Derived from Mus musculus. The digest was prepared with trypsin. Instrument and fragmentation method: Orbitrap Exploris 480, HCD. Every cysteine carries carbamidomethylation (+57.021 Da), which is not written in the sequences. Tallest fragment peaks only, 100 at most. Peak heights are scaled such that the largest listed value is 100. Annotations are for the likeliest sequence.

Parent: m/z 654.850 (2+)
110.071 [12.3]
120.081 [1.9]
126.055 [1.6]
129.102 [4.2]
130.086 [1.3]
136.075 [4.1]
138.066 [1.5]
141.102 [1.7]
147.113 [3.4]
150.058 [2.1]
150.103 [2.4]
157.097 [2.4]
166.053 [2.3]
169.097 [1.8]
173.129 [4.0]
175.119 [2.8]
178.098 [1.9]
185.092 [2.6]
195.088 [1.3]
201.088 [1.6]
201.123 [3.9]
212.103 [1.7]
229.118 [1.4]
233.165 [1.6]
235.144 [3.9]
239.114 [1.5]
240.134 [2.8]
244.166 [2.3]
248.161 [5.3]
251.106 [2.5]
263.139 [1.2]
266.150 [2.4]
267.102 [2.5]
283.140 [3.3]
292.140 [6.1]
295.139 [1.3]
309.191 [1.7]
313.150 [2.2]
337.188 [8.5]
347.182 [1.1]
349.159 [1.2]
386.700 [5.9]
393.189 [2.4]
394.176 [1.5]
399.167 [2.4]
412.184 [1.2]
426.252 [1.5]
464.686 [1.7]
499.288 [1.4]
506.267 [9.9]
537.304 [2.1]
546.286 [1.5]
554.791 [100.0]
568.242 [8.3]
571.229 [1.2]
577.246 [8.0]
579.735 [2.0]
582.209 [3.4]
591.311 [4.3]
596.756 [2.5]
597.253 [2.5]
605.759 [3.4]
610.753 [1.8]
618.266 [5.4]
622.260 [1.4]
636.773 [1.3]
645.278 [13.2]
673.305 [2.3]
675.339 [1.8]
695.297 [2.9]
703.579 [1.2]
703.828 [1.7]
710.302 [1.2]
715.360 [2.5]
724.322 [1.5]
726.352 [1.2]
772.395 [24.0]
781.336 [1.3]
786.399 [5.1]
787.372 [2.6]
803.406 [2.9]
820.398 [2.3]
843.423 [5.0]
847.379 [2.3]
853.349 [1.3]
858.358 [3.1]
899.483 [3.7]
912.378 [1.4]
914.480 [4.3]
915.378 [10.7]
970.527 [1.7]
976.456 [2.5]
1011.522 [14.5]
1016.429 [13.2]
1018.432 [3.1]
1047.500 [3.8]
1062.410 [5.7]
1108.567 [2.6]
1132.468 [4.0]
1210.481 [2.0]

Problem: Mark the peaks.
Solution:
- 175.12: y1 +R
- 675.34: y6
- 772.40: y7 +P
- 386.70: y7^2
- 843.42: y8 +A
- 914.48: y9 +A
- 1011.52: y10 +P
- 506.27: y10^2
- 1108.57: y11 +P
- 554.79: y11^2
- 201.12: b2 +SL
- 537.30: b6
- 546.29: y11-NH3^2
- 173.13: a2
- 141.10: int PA-CO
- 169.10: int PA
- 240.13: int PAA
- 266.15: int PPA
- 337.19: int PPAA

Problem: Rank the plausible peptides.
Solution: SLPPAAPPTTSNR [firm, 99%]
Another precursor seems to contribute: GAPNALAESPASPK, 2+, precursor 655.34. Ions: y1 147.11, y2 244.17, y5 499.29, y7 715.36, y8 786.40, y9 899.48, y10 970.53